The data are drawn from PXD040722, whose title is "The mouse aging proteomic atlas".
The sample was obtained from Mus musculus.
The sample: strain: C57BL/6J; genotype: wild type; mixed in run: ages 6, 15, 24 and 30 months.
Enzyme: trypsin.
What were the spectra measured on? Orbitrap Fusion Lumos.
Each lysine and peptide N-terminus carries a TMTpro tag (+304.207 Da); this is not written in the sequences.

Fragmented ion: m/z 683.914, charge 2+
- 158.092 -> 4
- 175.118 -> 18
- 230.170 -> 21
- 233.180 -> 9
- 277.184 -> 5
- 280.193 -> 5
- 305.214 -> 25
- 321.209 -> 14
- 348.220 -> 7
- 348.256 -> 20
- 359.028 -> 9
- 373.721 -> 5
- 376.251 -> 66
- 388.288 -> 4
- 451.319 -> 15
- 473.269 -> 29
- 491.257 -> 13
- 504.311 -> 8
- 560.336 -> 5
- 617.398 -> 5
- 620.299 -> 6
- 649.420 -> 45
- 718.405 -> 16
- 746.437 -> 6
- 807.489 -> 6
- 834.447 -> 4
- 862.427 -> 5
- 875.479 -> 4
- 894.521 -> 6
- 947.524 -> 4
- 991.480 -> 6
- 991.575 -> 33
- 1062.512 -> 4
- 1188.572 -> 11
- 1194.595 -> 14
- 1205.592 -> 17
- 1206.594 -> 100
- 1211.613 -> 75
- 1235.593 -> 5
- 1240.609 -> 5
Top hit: APSGTPTK, very high, 99%
Elemental formula: C48[13C]14H105N11[15N]4O18; Intensity explained: 36%; Bond coverage: 5 of 7; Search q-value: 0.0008; From protein: Protein jagged-1 (Jag1, Q9QXX0); Protein's organism: Mus musculus; Observed mass: 1365.813 Da
Fragment ions:
m/z 451.319: y1
m/z 649.420: y3
m/z 807.489: y5
m/z 894.521: y6
m/z 991.575: y7
m/z 376.251: b1
m/z 560.336: b3
m/z 718.405: b5
m/z 348.256: a1
m/z 305.214: intact tag